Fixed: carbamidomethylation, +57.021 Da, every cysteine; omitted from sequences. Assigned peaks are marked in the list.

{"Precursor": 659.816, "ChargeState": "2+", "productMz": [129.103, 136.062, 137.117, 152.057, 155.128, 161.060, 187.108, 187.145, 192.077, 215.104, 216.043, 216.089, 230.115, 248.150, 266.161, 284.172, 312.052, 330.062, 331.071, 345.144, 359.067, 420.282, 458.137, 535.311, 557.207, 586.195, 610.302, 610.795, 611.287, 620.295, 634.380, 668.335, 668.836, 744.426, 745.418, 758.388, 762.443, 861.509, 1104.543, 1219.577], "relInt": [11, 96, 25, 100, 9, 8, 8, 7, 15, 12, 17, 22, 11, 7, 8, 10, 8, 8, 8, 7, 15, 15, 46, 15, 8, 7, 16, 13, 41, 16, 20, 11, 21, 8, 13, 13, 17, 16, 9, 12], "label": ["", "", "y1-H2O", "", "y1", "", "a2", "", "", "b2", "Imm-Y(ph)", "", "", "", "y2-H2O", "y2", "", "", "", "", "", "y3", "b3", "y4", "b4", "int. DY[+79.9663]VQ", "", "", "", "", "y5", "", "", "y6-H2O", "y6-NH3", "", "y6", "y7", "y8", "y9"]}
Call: VDY[+79.9663]VQVDK[+8.0142]EK[+8.0142]
ID confidence: 99%
Mods: phosphorylation on Y3, a heavy SILAC label on K8 and a heavy SILAC label on K10
Formula: C42[13C]12H88N9[15N]4O22P
Share of listed intensity explained: 38%
Cleavages seen: 9 of 9
Observed mass: 1317.617 Da

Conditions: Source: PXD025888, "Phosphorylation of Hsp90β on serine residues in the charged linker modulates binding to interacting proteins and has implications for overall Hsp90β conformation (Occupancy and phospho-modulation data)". The material is from Homo sapiens. Instrument | Orbitrap Fusion.